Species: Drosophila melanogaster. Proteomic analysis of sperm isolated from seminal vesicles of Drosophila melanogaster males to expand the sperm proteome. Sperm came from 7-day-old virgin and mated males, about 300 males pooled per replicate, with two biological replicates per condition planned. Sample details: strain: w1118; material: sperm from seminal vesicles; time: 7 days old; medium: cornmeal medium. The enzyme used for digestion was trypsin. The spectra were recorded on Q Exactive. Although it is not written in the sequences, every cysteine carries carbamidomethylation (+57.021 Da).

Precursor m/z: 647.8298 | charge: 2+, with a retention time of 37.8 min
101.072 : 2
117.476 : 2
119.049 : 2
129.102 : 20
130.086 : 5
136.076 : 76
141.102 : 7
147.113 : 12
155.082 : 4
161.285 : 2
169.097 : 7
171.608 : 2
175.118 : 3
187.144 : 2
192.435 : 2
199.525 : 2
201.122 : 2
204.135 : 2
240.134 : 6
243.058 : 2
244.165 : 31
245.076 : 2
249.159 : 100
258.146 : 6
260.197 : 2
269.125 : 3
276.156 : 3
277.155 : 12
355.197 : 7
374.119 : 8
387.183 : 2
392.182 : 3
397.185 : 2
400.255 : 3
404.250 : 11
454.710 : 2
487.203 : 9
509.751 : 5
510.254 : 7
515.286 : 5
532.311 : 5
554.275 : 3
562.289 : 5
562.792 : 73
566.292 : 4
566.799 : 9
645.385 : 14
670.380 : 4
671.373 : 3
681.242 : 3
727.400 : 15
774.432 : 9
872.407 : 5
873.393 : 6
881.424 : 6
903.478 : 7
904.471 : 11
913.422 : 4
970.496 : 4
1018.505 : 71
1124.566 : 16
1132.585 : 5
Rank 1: YIDEELQKEK
Estimated probability: 0.99
Modified residues: none
Calculated monoisotopic mass: 1293.6452 Da
Intensity explained: 60%
Bonds covered: 9 of 9
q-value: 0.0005
From protein: MIP05510p (CG12973, Q9VP43)
Residues: 1100-1109
Precursor neutral mass: 1293.645 Da
Peak annotations: 101.07 Q immonium, 129.10 y1-H2O, 130.09 y1-NH3, 136.08 Y immonium, 147.11 y1, 245.08 int DE, 249.16 a2, 258.15 y2-H2O, 276.16 y2, 277.16 b2, 374.12 int DEE, 392.18 b3, 404.25 y3, 487.20 int IDEE, 509.75 y8^2+, 510.25 b8^2+, 515.29 y4-NH3, 532.31 y4, 566.29 y9^2+, 645.39 y5, 774.43 y6, 873.39 b7-H2O, 903.48 y7, 1018.51 y8